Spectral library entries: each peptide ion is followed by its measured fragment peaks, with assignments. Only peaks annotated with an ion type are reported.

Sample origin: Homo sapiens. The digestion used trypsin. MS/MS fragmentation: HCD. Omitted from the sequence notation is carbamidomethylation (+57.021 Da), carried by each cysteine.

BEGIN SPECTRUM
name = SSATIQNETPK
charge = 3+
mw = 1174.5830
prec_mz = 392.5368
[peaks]
Peak: 129.103 / 132 (y1-H2O+)
Peak: 130.087 / 62 (y1-NH3+)
Peak: 147.077 / 168 (a2+)
Peak: 147.114 / 149 (y1+)
Peak: 157.062 / 47 (b2-H2O+)
Peak: 175.072 / 254 (b2+)
Peak: 216.100 / 17 (int NE-CO)
Peak: 226.083 / 85 (int NE-H2O)
Peak: 226.156 / 173 (y2-H2O+)
Peak: 228.099 / 131 (b3-H2O+)
Peak: 243.109 / 20 (int QN)
Peak: 244.095 / 92 (int NE)
Peak: 244.167 / 999 (y2+)
Peak: 246.109 / 48 (b3+)
Peak: 285.650 / 15 (y5-H2O++)
Peak: 327.204 / 255 (y3-H2O+)
Peak: 329.146 / 50 (b4-H2O+)
Peak: 345.215 / 380 (y3+)
Peak: 349.678 / 118 (y6-H2O++)
Peak: 414.236 / 616 (int ATIQ)
Peak: 432.250 / 84 (a5+)
Peak: 442.232 / 492 (b5-H2O+)
Peak: 456.247 / 126 (y4-H2O+)
Peak: 460.240 / 96 (b5+)
Peak: 473.201 / 13 (int QNET)
Peak: 474.257 / 143 (y4+)
Peak: 492.265 / 43 (y9-H2O++)
Peak: 570.291 / 176 (b6-H2O+)
Peak: 571.277 / 178 (b6-NH3+)
Peak: 588.302 / 854 (b6+)
Peak: 684.334 / 41 (b7-H2O+)
Peak: 698.349 / 41 (y6-H2O+)
Peak: 699.334 / 617 (y6-NH3+)
Peak: 716.360 / 152 (y6+)
END SPECTRUM
Estimated probability: 99%

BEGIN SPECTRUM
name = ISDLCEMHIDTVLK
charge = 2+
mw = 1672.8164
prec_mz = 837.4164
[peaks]
Peak: 102.055 / 85 (E immonium)
Peak: 110.071 / 200 (H immonium)
Peak: 129.102 / 912 (y1-H2O+)
Peak: 130.087 / 641 (y1-NH3+)
Peak: 133.043 / 260 (C(cam) immonium)
Peak: 147.113 / 916 (y1+)
Peak: 173.129 / 423 (a2+)
Peak: 183.113 / 175 (b2-H2O+)
Peak: 185.165 / 393 (int VL-CO)
Peak: 201.124 / 637 (b2+)
Peak: 203.067 / 56 (int SD)
Peak: 213.159 / 148 (int VL)
Peak: 229.118 / 67 (int DL)
Peak: 242.187 / 176 (y2-H2O+)
Peak: 246.127 / 53 (int LC-CO)
Peak: 251.151 / 51 (int HI)
Peak: 260.197 / 702 (y2+)
Peak: 274.122 / 196 (int LC)
Peak: 290.081 / 188 (int CE)
Peak: 298.141 / 783 (b3-H2O+)
Peak: 316.150 / 999 (b3+)
Peak: 359.264 / 55 (y3+)
Peak: 366.176 / 83 (int HID)
Peak: 389.146 / 45 (int DLC)
Peak: 401.239 / 182 (a4+)
Peak: 403.164 / 171 (int LCE)
Peak: 429.235 / 182 (b4+)
Peak: 460.314 / 228 (y4+)
Peak: 467.225 / 49 (int HIDT)
Peak: 497.218 / 68 (int MHID)
Peak: 558.176 / 71 (int CEMH)
Peak: 575.338 / 300 (y5+)
Peak: 623.293 / 60 (y10++)
Peak: 679.843 / 58 (y11++)
Peak: 688.422 / 221 (y6+)
Peak: 780.867 / 82 (y13++)
Peak: 825.479 / 354 (y7+)
Peak: 956.516 / 195 (y8+)
Peak: 958.410 / 156 (a8+)
Peak: 968.406 / 69 (b8-H2O+)
Peak: 986.404 / 310 (b8+)
Peak: 1081.490 / 66 (b9-H2O+)
Peak: 1085.562 / 235 (y9+)
Peak: 1099.491 / 230 (b9+)
Peak: 1214.520 / 147 (b10+)
Peak: 1245.597 / 317 (y10+)
Peak: 1297.562 / 162 (b11-H2O+)
Peak: 1315.572 / 53 (b11+)
END SPECTRUM
Estimated probability: 99%

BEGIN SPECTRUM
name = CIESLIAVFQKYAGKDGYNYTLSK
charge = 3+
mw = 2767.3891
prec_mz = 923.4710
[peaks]
Peak: 199.071 / 18 (int ES-H2O)
Peak: 201.122 / 28 (int SL)
Peak: 217.080 / 24 (int ES)
Peak: 227.175 / 16 (int LI)
Peak: 234.145 / 64 (y2+)
Peak: 243.134 / 21 (int IE)
Peak: 246.126 / 999 (a2+)
Peak: 257.161 / 16 (int QK)
Peak: 274.121 / 270 (b2+)
Peak: 276.133 / 91 (int FQ)
Peak: 284.197 / 24 (int IAV)
Peak: 312.153 / 65 (int IES-H2O)
Peak: 314.207 / 34 (int SLI)
Peak: 330.165 / 71 (int IES)
Peak: 347.227 / 33 (y3+)
Peak: 385.155 / 15 (b3-H2O+)
Peak: 385.243 / 21 (int SLIA)
Peak: 403.161 / 171 (b3+)
Peak: 443.249 / 17 (int IESL)
Peak: 446.240 / 24 (int AVFQ)
Peak: 448.275 / 78 (y4+)
Peak: 472.182 / 128 (b4-H2O+)
Peak: 490.194 / 88 (b4+)
Peak: 585.268 / 72 (b5-H2O+)
Peak: 603.280 / 28 (b5+)
Peak: 611.339 / 61 (y5+)
Peak: 614.802 / 16 (y11-NH3++)
Peak: 941.964 / 105 (y16++)
Peak: 945.473 / 126 (y8+)
Peak: 991.502 / 94 (y17++)
Peak: 1027.020 / 166 (y18++)
Peak: 1060.480 / 139 (y9+)
Peak: 1083.552 / 143 (y19++)
Peak: 1183.623 / 105 (y21++)
Peak: 1188.571 / 32 (y10+)
Peak: 1239.629 / 107 (y22-NH3++)
Peak: 1245.598 / 131 (y11+)
Peak: 1248.159 / 132 (y22++)
Peak: 1316.659 / 132 (y12+)
Peak: 1479.723 / 134 (y13+)
Peak: 1607.794 / 68 (y14+)
Peak: 1718.816 / 55 (y15-NH3+)
Peak: 1882.936 / 33 (y16+)
END SPECTRUM
Estimated probability: 99%

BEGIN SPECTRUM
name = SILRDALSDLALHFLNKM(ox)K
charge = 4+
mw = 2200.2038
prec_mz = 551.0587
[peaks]
Peak: 60.045 / 72 (a1+)
Peak: 84.081 / 27 (K-NH3 immonium)
Peak: 86.096 / 999 (L/I immonium)
Peak: 87.055 / 37 (N immonium)
Peak: 104.052 / 36 (M immonium)
Peak: 110.071 / 80 (H immonium)
Peak: 120.080 / 136 (F immonium)
Peak: 129.101 / 69 (y1-H2O+)
Peak: 130.085 / 11 (y1-NH3+)
Peak: 147.111 / 31 (y1+)
Peak: 157.132 / 73 (int AL-CO)
Peak: 173.127 / 407 (a2+)
Peak: 175.069 / 12 (int SD-CO)
Peak: 185.126 / 60 (int AL)
Peak: 201.121 / 110 (b2+)
Peak: 203.064 / 23 (int SD)
Peak: 229.116 / 16 (int DL)
Peak: 294.145 / 16 (y2+)
Peak: 328.688 / 30 (b6++)
Peak: 387.185 / 11 (int DALS)
Peak: 435.249 / 13 (y7-CH4SO++)
Peak: 467.247 / 12 (y7++)
Peak: 467.748 / 14 (y7++ isotope)
Peak: 523.789 / 32 (y8++)
Peak: 527.312 / 13 (y9-CH4SO++)
Peak: 536.281 / 11 (y4+)
Peak: 559.303 / 52 (y9++)
Peak: 583.850 / 10 (y10-CH4SO++)
Peak: 585.336 / 16 (b5+)
Peak: 615.851 / 52 (y10++)
Peak: 630.004 / 29 (y16+++)
Peak: 656.366 / 137 (b6+)
Peak: 667.697 / 169 (y17+++)
Peak: 673.364 / 39 (y11++)
Peak: 684.883 / 56 (y12-CH4SO++)
Peak: 716.878 / 118 (y12++)
Peak: 732.435 / 15 (y6-CH4SO+)
Peak: 769.443 / 43 (b7+)
Peak: 796.429 / 27 (y6+)
END SPECTRUM
Estimated probability: 99%

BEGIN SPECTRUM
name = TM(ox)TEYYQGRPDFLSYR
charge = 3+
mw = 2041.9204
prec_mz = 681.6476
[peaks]
Peak: 101.072 / 94 (Q immonium)
Peak: 102.055 / 57 (E immonium)
Peak: 112.087 / 45 (R-NH3 immonium)
Peak: 120.081 / 119 (F immonium)
Peak: 136.076 / 682 (Y immonium)
Peak: 158.092 / 104 (y1-NH3+)
Peak: 173.128 / 44 (int LS-CO)
Peak: 175.119 / 395 (y1+)
Peak: 185.092 / 213 (b2-CH4SO+)
Peak: 201.123 / 43 (int LS)
Peak: 203.103 / 155 (int TE-CO)
Peak: 213.087 / 127 (int PD)
Peak: 231.079 / 51 (b2-H2O+)
Peak: 231.098 / 209 (int TE)
Peak: 249.090 / 439 (b2+)
Peak: 286.140 / 84 (b3-CH4SO+)
Peak: 292.129 / 64 (int YQ)
Peak: 299.139 / 112 (int YY-CO)
Peak: 321.156 / 97 (y2-NH3+)
Peak: 327.134 / 43 (int YY)
Peak: 332.126 / 99 (b3-H2O+)
Peak: 338.181 / 65 (y2+)
Peak: 350.138 / 67 (b3+)
Peak: 376.150 / 54 (int TEY-H2O)
Peak: 394.162 / 109 (int TEY)
Peak: 408.187 / 76 (y3-NH3+)
Peak: 425.215 / 88 (y3+)
Peak: 426.209 / 50 (int GRPD)
Peak: 461.168 / 47 (b4-H2O+)
Peak: 538.297 / 62 (y4+)
Peak: 555.791 / 173 (y9++)
Peak: 611.305 / 58 (y10-NH3++)
Peak: 611.806 / 61 (y10-NH3++ isotope)
Peak: 619.816 / 145 (y10++)
Peak: 685.368 / 667 (y5+)
Peak: 701.349 / 436 (y11++)
Peak: 782.881 / 662 (y12++)
Peak: 838.398 / 221 (y13-H2O++)
Peak: 847.404 / 375 (y13++)
Peak: 888.921 / 116 (y14-H2O++)
Peak: 897.447 / 406 (y7+)
Peak: 897.926 / 778 (y14++)
Peak: 898.431 / 999 (y14++ isotope)
Peak: 1093.546 / 164 (y9-NH3+)
Peak: 1221.595 / 63 (y10-NH3+)
Peak: 1384.652 / 43 (y11-NH3+)
END SPECTRUM
Estimated probability: 99%

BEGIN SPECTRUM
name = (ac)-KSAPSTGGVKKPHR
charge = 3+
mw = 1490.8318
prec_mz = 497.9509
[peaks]
Peak: 110.071 / 226 (H immonium)
Peak: 112.087 / 46 (R-NH3 immonium)
Peak: 143.118 / 200 (a1+)
Peak: 158.091 / 39 (y1-NH3+)
Peak: 171.112 / 33 (b1+)
Peak: 175.119 / 698 (y1+)
Peak: 230.149 / 122 (a2+)
Peak: 240.133 / 122 (b2-H2O+)
Peak: 258.145 / 198 (b2+)
Peak: 311.170 / 124 (b3-H2O+)
Peak: 329.182 / 180 (b3+)
Peak: 409.229 / 505 (y3+)
Peak: 439.771 / 50 (y8++)
Peak: 490.293 / 125 (y9++)
Peak: 533.809 / 143 (y10++)
Peak: 537.324 / 234 (y4+)
Peak: 542.305 / 32 (b11++)
Peak: 573.327 / 89 (y11-H2O++)
Peak: 582.336 / 999 (y11++)
Peak: 617.855 / 484 (y12++)
Peak: 661.371 / 362 (y13++)
Peak: 665.417 / 160 (y5+)
Peak: 878.529 / 134 (y8+)
END SPECTRUM
Estimated probability: 85%
Not ruled out: K(ac)SAPSTGGVKKPHR, probability 15%